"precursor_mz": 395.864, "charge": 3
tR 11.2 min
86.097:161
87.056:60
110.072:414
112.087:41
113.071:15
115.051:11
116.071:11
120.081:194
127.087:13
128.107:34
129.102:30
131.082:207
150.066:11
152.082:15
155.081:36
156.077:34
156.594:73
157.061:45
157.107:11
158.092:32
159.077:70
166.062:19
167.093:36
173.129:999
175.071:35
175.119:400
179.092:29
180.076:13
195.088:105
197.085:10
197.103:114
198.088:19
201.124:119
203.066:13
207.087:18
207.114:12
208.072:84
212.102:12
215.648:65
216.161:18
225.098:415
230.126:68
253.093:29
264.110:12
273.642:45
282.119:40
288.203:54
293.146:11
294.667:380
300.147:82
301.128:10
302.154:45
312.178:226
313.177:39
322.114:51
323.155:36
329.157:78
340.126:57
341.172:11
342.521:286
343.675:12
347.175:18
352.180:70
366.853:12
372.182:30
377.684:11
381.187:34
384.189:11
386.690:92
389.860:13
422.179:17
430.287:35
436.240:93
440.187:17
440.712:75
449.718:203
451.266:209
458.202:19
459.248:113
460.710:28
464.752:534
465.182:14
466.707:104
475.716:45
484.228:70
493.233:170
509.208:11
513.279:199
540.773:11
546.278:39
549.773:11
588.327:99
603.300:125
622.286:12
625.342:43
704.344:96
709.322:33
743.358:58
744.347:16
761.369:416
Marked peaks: 86.10 (imm(L/I)), 110.07 (imm(H)), 112.09 (imm(R-NH3)), 120.08 (imm(F)), 131.08 (internal-GT-CO), 156.59 (y2^2+), 157.11 (y1-H2O), 158.09 (y1-NH3), 159.08 (internal-GT), 167.09 (internal-HG-CO), 173.13 (a2), 175.12 (y1), 195.09 (internal-HG), 197.10 (internal-SH-CO), 201.12 (b2), 207.09 (internal-SH-H2O), 225.10 (internal-SH), 230.13 (y3^2+), 264.11 (internal-SHG-H2O), 273.64 (y4^2+), 282.12 (internal-SHG), 293.15 (y5-H2O^2+), 300.15 (y8^3+), 302.15 (y5^2+), 312.18 (y2), 329.16 (y9^3+), 343.68 (y6-H2O^2+), 366.85 (y10^3+), 372.18 (y7-H2O^2+), 381.19 (y7^2+), 389.86 (precursor-H2O^3+), 440.71 (y8-H2O^2+), 449.72 (y8^2+), 459.25 (y3), 484.23 (y9-H2O^2+), 493.23 (y9^2+), 540.77 (y10-H2O^2+), 546.28 (y4), 549.77 (y10^2+), 603.30 (y5), 704.34 (y6), 709.32 (b8-H2O), 743.36 (y7-H2O), 744.35 (y7-NH3), 761.37 (y7)
Putative IDs:
#1 SLSHGTGSFHR (firm, 99%)
Modifications: none; Intensity explained: 63%; Backbone bonds with an ion: 10 of 10; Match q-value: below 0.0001; Source protein: Elongation factor G (FRAAL2131, Q0RNV6); Species: Frankia alni

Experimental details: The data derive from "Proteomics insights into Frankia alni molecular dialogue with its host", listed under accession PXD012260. Sampled organism(s): Frankia alni ACN14a. Experimental condition: strain: ACN14a. Digestion of the proteins employed trypsin. Recorded on Q Exactive.